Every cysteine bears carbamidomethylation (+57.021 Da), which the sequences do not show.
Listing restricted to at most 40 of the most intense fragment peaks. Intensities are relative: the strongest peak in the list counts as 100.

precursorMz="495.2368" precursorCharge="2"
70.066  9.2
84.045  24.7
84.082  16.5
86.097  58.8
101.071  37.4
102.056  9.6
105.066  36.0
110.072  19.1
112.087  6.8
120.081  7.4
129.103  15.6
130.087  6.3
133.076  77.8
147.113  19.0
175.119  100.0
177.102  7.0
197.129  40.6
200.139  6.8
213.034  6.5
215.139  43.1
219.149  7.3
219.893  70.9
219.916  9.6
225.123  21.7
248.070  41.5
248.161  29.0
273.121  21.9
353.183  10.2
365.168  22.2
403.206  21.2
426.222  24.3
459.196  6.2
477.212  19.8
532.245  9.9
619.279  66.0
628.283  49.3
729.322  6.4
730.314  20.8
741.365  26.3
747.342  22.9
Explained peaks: 84.045 [imm E-H2O] | 86.097 [imm L/I] | 101.071 [imm Q] | 102.056 [a1] | 112.087 [imm R-NH3] | 175.119 [y1] | 215.139 [a2] | 225.123 [b2-H2O] | 353.183 [b3-H2O] | 365.168 [y6-H2O(2+)] | 403.206 [y3] | 532.245 [y4] | 619.279 [y5] | 729.322 [y6-H2O] | 730.314 [y6-NH3] | 747.342 [y6]
Sequence: ELQSENNR
P(correct): 99%
Formula: C38H64N14O17; Precursor error: +1.7 ppm; Bonds covered: 5 of 7; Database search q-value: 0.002; Organism: Drosophila melanogaster; Neutral mass: 988.459 Da; Order not shown by the fragments: E1-L2

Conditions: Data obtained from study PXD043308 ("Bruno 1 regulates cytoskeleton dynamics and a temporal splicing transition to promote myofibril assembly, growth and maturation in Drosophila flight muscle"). Sample from Drosophila melanogaster. Recorded for this sample: material: flight muscle. Proteins were digested with trypsin. The fragmentation method was HCD, and the measurements were made on Q Exactive HF.